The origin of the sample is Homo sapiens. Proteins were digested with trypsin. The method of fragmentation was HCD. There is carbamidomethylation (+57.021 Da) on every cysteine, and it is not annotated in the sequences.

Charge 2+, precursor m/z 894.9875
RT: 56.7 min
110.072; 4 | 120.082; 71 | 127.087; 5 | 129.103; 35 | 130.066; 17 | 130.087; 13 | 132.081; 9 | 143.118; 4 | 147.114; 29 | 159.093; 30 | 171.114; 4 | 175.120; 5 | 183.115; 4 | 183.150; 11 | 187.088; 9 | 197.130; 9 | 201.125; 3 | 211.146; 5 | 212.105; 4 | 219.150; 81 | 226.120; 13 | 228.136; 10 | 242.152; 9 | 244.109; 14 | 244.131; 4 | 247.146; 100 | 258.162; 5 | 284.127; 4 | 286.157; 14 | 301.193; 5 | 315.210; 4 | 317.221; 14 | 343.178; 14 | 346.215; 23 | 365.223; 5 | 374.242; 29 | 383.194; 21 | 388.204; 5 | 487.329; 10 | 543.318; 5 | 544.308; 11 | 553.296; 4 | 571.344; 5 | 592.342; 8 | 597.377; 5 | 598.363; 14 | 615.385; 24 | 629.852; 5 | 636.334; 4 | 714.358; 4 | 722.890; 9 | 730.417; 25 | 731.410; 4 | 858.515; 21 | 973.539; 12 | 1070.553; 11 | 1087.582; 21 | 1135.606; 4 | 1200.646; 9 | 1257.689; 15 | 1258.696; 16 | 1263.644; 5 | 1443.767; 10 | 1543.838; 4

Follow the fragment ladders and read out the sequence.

The precursor's neutral mass is 1787.960 Da, given m/z 894.9875 and charge 2+.

Stepping through the y ions from the C-terminus, beginning from water plus a proton (19.018):
y1 147.114: +128.096 = K
y3 317.221: +170.107 = tentatively A + V, or G + L/I, order unknown
y4 374.242: +57.021 = G
y5 487.329: +113.087 = L/I
y6 615.385: +128.056 = Q
y7 730.417: +115.032 = D
y8 858.515: +128.098 = K
y9 973.539: +115.024 = D
y10 1087.582: +114.043 = N
y12 1257.689: +170.107 = tentatively A + V, or G + L/I, order unknown
y13 1443.767: +186.078 = W
From the last y ion up to MH+: 345.20 = an unassigned stretch

From a start of one proton (1.007), the b ions read from the N-terminal end:
b2 247.146: +246.139 = tentatively F + V, order unknown
b3 346.215: +99.069 = V

From these steps alone: [246.139]VW[170.107]NDKDQLG[170.107]K. Mass does not tell L from I, so L stands for either.

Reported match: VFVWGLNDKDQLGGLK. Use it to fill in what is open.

The gap of 246.139 is VF, calculated 246.137.
The gap of 170.107 is GL, calculated 170.106.
The gap of 170.107 is GL, calculated 170.106.
Peptide mass: 1787.957 Da (calculated).

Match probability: 99%
Ion assignments: b2 = 247.15 | a2 = 219.15 | immonium F = 120.08 | y1-18 = 129.10 | immonium W = 159.09 | y4 = 374.24 | y1 = 147.11 | y7 = 730.42 | y6 = 615.39 | b3 = 346.22 | y10 = 1087.58 | y8 = 858.52 | y12 13C = 1258.70 | y12 = 1257.69 | VW internal = 286.16 | y3 = 317.22 | y6-17 = 598.36 | VWG internal = 343.18 | WG internal = 244.11 | y1-17 = 130.09 | y9 = 973.54 | y10-17 = 1070.55 | LN internal = 228.14 | y13 = 1443.77 | y5 = 487.33 | QL internal = 242.15 | VW-28 internal = 258.16 | GL-28 internal = 143.12 | GL internal = 171.11 | DK internal = 244.13